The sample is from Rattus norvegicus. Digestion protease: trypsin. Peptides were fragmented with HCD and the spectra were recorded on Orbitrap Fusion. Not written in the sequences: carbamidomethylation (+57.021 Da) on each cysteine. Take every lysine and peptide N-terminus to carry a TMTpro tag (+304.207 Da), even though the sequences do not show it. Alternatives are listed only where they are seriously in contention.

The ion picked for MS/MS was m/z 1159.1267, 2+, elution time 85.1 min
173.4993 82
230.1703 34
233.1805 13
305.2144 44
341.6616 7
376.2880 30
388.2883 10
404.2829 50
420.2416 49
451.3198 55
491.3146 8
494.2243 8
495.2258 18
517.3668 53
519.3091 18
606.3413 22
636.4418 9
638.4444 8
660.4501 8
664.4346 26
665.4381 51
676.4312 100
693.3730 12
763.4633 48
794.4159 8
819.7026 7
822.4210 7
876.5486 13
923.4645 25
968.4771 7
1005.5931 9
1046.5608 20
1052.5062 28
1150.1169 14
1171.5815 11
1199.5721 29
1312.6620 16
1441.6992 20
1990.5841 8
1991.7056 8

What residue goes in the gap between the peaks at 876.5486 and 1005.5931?
That is a gap of 129.0445, so it matches glutamate (E) (residue mass 129.0426).

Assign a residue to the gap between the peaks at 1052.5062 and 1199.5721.
That is a gap of 147.0659, so it matches phenylalanine (F) (residue mass 147.0684).

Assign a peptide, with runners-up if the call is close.
DVSSTEEFLELSPQK - 99%

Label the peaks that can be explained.
y1 (451.3198); y3 (676.4312); y4 (763.4633); y5 (876.5486); y6 (1005.5931); b1 (420.2416); b2 (519.3091); b3 (606.3413); b4 (693.3730); b5 (794.4159); b6 (923.4645); b7 (1052.5062); b8 (1199.5721); b9 (1312.6620); b10 (1441.6992); a2 (491.3146); a8 (1171.5815); prec-H2O++ (1150.1169); whole tag (305.2144)

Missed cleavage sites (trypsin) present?
None.